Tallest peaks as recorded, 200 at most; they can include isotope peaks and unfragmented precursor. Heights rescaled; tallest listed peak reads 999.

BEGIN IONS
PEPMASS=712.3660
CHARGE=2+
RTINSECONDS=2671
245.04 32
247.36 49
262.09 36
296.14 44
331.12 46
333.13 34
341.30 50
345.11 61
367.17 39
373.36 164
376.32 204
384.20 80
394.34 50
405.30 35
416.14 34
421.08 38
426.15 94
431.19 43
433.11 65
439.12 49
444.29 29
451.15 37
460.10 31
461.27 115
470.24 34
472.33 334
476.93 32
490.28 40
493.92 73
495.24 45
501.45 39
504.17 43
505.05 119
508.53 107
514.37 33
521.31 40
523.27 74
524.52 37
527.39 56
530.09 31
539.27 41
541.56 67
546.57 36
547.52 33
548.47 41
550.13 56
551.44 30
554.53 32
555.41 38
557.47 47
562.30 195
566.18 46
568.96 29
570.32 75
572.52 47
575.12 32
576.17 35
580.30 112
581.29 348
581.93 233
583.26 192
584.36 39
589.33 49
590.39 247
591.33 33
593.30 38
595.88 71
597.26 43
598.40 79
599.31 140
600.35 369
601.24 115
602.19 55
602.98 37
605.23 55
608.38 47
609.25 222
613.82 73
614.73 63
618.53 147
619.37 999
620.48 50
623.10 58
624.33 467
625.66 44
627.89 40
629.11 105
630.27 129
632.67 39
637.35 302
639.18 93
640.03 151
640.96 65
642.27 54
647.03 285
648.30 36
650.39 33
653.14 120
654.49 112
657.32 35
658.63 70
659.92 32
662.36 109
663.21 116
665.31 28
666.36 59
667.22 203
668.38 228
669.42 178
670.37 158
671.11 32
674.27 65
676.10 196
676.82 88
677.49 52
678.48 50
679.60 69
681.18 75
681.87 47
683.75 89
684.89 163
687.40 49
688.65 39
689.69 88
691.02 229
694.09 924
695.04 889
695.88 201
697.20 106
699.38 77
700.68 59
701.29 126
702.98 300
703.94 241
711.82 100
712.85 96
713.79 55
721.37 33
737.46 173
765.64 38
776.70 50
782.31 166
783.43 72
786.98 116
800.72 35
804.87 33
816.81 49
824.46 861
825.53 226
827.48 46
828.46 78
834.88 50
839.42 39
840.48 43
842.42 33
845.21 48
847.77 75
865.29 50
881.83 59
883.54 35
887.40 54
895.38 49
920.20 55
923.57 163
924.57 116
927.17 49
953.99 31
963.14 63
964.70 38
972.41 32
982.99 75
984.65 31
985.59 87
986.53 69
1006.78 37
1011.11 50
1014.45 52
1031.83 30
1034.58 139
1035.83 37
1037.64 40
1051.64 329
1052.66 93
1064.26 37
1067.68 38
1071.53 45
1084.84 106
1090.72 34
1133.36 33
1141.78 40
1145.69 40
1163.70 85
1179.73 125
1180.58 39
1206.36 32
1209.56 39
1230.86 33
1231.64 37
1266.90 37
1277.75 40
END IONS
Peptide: MLQQVSIYAENK 99%
Modifications: none
Formula: C62H102N16O20S
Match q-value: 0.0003
Protein: Uncharacterized conserved protein, contains tandem ACT domains (SAMN02745229_01992, A0A1M5Z6Z0)
Location: 1-12
Organism: Butyrivibrio fibrisolvens
Precursor neutral mass: 1422.717 Da
Residues whose order the peaks leave open: N11-K12
Peaks accounted for: b3 373.36, y4 461.27, b5-NH3 583.26, b5-NH3 13C 584.36, y10++ 590.39, b5 600.35, b5 13C 601.24, y5 624.33, y11++ 647.03, b6 687.40, y6 737.46, y7 824.46, y7 13C 825.53, y8 923.57, y8 13C 924.57, b9 1034.58, y9 1051.64, y9 13C 1052.66, b10 1163.70, y10 1179.73, y10 13C 1180.58

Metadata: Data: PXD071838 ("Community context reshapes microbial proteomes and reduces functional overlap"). The protein sample was treated with trypsin for digestion. Acquired with CID fragmentation. Fragments were measured at unit resolution, so match them within 0.5 m/z.